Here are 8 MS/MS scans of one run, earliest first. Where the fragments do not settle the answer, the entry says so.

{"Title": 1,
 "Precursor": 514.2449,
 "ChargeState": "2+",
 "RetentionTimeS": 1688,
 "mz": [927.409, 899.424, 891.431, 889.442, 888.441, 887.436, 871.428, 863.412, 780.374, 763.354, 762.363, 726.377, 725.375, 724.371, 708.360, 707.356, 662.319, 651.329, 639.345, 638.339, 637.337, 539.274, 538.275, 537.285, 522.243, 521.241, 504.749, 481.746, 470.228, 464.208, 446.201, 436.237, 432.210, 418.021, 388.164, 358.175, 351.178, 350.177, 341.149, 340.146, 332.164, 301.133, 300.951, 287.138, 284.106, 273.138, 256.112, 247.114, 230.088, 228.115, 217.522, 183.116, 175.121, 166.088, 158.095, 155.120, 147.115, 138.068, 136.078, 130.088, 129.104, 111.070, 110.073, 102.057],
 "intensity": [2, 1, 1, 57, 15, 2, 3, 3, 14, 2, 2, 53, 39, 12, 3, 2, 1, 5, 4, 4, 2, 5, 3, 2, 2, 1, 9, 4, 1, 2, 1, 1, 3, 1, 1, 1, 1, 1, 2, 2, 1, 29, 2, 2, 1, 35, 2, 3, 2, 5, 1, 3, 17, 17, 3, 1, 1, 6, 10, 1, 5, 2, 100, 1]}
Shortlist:
#1 VM(+15.99)ENTNFR picked at isotope +1 - 90%
PTMs: oxidation on M2
Molecular formula: C42H67N13O15S
Intensity explained: 13%
Annotation: 102.057 [E immonium]; 158.095 [y1-NH3]; 175.121 [y1]; 183.116 [b2-CH4SO]; 247.114 [b2]; 432.210 [y7-CH4SO(2+)]; 436.237 [y3]; 464.208 [y7(2+)]; 481.746 [precursor-CH4SO(2+)]; 537.285 [y4]; 651.329 [y5]; 762.363 [y6-H2O]; 763.354 [y6-NH3]; 780.374 [y6]; 863.412 [y7-CH4SO]; 927.409 [y7]

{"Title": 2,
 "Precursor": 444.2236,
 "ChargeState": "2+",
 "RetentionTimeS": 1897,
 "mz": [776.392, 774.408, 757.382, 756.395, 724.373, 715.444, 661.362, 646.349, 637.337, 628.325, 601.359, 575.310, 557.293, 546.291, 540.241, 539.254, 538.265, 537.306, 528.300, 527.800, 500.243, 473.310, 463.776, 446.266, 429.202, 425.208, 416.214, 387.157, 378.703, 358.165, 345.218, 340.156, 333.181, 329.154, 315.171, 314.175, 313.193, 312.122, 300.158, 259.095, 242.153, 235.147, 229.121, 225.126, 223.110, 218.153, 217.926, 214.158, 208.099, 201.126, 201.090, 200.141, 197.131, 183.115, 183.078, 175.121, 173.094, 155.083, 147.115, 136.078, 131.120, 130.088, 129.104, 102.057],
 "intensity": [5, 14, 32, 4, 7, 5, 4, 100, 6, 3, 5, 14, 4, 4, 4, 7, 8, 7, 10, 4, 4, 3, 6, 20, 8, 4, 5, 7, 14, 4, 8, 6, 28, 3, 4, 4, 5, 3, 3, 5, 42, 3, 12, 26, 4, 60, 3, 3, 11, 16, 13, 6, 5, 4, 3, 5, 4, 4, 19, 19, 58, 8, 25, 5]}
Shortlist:
#1 YSVYAER - 65%
#2 other - 35%
Annotation: 136.078 [Y immonium]; 175.121 [y1]; 223.110 [a2]; 358.165 [y3-NH3]; 538.265 [y4]; 637.337 [y5]; 724.373 [y6]

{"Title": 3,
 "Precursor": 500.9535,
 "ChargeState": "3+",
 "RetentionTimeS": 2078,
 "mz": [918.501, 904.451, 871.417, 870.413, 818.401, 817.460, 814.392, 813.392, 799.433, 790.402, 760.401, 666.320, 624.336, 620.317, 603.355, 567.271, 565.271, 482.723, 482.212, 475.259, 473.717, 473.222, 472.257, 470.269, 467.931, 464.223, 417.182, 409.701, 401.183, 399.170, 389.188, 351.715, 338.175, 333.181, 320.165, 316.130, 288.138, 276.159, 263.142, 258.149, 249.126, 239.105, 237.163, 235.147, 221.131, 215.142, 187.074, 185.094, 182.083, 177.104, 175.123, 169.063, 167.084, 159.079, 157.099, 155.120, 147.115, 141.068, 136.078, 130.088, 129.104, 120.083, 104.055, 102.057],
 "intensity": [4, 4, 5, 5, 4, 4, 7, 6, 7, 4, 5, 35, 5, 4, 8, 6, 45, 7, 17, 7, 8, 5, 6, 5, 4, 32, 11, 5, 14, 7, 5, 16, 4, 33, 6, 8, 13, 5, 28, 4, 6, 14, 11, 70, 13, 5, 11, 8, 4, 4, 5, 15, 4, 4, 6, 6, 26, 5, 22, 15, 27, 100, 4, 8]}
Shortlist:
#1 (+26.02)-VKDTITDVKDNVK - 35%
#2 other - 65%
Annotation: 129.104 [y1-H2O]; 130.088 [y1-NH3]; 147.115 [y1]; 237.163 [b2-NH3]; 351.715 [y6(2+)]; 470.269 [b4]; 475.259 [y4]; 603.355 [y5]; 624.336 [y11(2+)]; 799.433 [b7]; 817.460 [y7]; 918.501 [y8]

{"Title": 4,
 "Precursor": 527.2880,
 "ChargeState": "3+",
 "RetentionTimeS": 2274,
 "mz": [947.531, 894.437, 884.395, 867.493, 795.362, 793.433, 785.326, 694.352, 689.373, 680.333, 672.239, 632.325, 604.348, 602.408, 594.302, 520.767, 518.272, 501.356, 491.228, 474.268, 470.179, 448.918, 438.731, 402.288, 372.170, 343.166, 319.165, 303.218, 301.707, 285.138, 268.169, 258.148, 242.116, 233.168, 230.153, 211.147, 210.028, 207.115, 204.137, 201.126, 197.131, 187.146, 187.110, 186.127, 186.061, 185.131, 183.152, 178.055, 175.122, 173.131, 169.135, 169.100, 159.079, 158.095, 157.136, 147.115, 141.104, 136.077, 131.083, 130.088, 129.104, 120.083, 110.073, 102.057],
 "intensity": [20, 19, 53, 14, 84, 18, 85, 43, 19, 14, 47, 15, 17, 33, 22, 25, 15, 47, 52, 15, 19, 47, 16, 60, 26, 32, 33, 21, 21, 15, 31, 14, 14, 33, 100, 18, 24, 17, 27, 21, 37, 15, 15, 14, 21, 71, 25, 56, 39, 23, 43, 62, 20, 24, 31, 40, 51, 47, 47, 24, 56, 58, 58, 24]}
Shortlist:
#1 YAHFITDETVVKR picked at isotope +1 - 99%
PTMs: none
Molecular formula: C72H111N19O21
Intensity explained: 29%
Annotation: 102.057 [E immonium]; 110.073 [H immonium]; 120.083 [F immonium]; 136.077 [Y immonium]; 158.095 [y1-NH3]; 175.122 [y1]; 207.115 [a2]; 301.707 [y5(2+)]; 303.218 [y2]; 372.170 [b3]; 402.288 [y3]; 448.918 [y11(3+)]; 474.268 [y8(2+)]; 501.356 [y4]; 602.408 [y5]; 604.348 [y10(2+)]; 632.325 [b5]; 694.352 [b12-NH3(2+)]; 947.531 [y8]

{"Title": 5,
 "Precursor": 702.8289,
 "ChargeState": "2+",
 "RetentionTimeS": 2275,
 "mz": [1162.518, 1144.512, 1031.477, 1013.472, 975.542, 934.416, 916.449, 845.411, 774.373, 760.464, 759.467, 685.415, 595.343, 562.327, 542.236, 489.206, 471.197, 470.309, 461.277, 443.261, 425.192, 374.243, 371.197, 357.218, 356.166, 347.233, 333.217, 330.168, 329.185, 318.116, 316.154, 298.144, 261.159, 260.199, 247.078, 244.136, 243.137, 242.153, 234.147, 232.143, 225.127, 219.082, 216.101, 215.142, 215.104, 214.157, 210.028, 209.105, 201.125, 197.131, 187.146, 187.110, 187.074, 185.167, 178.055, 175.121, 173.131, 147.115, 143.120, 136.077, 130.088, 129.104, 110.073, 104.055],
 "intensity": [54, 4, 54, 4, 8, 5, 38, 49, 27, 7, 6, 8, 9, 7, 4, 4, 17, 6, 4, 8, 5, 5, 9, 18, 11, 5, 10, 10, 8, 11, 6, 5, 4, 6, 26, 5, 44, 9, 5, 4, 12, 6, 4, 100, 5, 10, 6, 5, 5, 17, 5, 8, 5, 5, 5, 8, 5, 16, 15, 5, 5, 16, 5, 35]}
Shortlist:
#1 EIMDAAN(-17.03)DTGASVK - 75%
#2 other - 25%
Annotation: 104.055 [M immonium]; 129.104 [y1-H2O]; 130.088 [y1-NH3]; 147.115 [y1]; 187.074 [int DA]; 187.110 [int SV]; 215.142 [a2]; 216.101 [int GAS]; 219.082 [int MD-CO]; 225.127 [b2-H2O]; 243.137 [b2]; 247.078 [int MD]; 318.116 [int MDA]; 333.217 [y3]; 356.166 [b3-H2O]; 461.277 [y5]; 471.197 [b4-H2O]; 489.206 [b4]; 542.236 [b5-H2O]; 562.327 [y6]; 774.373 [y8]; 845.411 [y9]; 916.449 [y10]; 1013.472 [y11-H2O]; 1031.477 [y11]; 1144.512 [y12-H2O]; 1162.518 [y12]

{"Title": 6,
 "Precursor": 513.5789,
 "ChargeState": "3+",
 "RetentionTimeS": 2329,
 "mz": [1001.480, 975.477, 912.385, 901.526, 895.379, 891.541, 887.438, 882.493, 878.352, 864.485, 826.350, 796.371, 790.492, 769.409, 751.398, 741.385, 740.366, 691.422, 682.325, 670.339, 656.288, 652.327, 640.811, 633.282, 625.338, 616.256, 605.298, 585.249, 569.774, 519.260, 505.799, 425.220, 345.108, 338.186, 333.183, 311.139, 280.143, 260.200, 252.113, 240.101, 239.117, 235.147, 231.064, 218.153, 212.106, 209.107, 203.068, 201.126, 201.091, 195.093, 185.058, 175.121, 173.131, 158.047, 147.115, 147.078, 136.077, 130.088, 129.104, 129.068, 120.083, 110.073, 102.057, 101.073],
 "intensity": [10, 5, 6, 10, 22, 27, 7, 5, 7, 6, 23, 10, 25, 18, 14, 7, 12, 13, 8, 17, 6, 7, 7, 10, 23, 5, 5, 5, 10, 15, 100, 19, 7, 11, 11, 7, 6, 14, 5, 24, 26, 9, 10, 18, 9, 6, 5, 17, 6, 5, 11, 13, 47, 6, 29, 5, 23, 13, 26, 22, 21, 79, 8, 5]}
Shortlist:
#1 EQAAHNFDISSYR picked at isotope +1 - 99%
PTMs: none
Molecular formula: C66H96N20O23
Intensity explained: 33%
Annotation: 101.073 [Q immonium]; 102.057 [a1]; 110.073 [H immonium]; 120.083 [F immonium]; 136.077 [Y immonium]; 175.121 [y1]; 240.101 [b2-H2O]; 280.143 [int AAH]; 311.139 [b3-H2O]; 338.186 [y2]; 425.220 [y3]; 569.774 [y9(2+)]; 605.298 [y10(2+)]; 625.338 [y5]; 633.282 [b6-H2O]; 640.811 [y11(2+)]; 740.366 [y6]; 887.438 [y7]; 895.379 [b8-H2O]; 1001.480 [y8]

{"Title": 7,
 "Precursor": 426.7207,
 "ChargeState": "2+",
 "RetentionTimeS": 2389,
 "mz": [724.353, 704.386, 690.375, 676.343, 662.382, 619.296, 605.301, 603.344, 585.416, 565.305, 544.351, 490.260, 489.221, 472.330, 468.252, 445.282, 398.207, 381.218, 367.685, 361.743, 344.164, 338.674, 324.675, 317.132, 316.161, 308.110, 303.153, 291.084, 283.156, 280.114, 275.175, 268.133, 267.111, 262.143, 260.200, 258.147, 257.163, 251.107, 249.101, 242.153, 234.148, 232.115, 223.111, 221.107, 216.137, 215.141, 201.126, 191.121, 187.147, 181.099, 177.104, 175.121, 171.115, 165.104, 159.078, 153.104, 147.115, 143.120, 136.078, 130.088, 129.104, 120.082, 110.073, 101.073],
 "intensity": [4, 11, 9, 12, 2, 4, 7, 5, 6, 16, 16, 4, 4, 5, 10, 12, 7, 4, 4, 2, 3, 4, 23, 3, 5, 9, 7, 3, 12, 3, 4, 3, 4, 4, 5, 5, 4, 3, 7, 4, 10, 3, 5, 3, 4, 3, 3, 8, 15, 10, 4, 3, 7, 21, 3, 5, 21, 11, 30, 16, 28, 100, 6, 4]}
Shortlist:
#1 GFT(-18.01)PSFSK - 90%
PTMs: dehydration on T3
Molecular formula: C41H57N9O11
Intensity explained: 48%
Annotation: 120.082 [F immonium]; 129.104 [y1-H2O]; 130.088 [y1-NH3]; 147.115 [y1]; 153.104 [int T(-18.01)P-CO]; 177.104 [a2]; 181.099 [int T(-18.01)P]; 216.137 [y2-H2O]; 234.148 [y2]; 268.133 [int T(-18.01)PS]; 283.156 [y5(2+)]; 316.161 [y6-NH3(2+)]; 324.675 [y6(2+)]; 381.218 [y3]; 398.207 [y7(2+)]; 468.252 [y4]; 565.305 [y5]; 619.296 [b6]

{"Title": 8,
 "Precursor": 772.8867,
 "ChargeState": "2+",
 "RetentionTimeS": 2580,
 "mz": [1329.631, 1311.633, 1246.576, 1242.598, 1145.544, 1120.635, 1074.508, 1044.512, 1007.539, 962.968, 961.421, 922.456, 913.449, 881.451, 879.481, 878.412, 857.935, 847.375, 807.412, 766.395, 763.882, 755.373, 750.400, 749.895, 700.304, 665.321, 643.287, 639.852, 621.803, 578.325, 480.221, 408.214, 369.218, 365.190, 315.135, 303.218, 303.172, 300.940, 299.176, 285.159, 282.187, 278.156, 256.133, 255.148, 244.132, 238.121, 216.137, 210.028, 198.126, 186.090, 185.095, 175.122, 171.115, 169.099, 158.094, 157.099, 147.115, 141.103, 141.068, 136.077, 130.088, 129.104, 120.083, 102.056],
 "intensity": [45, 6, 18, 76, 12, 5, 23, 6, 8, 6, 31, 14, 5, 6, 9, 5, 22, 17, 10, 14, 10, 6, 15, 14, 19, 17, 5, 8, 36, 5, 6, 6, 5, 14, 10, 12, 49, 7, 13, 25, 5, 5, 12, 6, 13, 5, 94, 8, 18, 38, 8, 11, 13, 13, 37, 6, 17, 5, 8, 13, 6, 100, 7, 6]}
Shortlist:
#1 SKSPALNFGYN(+0.98)SMK - 99%
PTMs: deamidation on N11
Molecular formula: C68H105N17O22S
Intensity explained: 67%
Annotation: 120.083 [F immonium]; 129.104 [y1-H2O]; 130.088 [y1-NH3]; 136.077 [Y immonium]; 141.103 [int PA-CO]; 147.115 [y1]; 157.099 [int SP-CO]; 169.099 [int PA]; 185.095 [int SP]; 198.126 [b2-H2O]; 216.137 [b2]; 238.121 [int SPA-H2O]; 256.133 [int SPA]; 278.156 [y2]; 282.187 [int PAL]; 285.159 [b3-H2O]; 299.176 [int ALN]; 303.172 [b3]; 365.190 [y3]; 369.218 [int SPAL]; 480.221 [y4]; 621.803 [y11(2+)]; 643.287 [y5]; 665.321 [y12(2+)]; 700.304 [y6]; 763.882 [precursor-H2O(2+)]; 847.375 [y7]; 961.421 [y8]; 1074.508 [y9]; 1145.544 [y10]; 1242.598 [y11]; 1329.631 [y12]

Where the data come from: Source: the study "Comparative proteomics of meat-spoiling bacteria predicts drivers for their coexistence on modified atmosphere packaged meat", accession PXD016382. Sample details: material: bacterial cells; medium: meat simulation medium; time: exponential growth phase. The protease here was trypsin. Acquisition details: instrument Q Exactive HF-X, fragmentation HCD.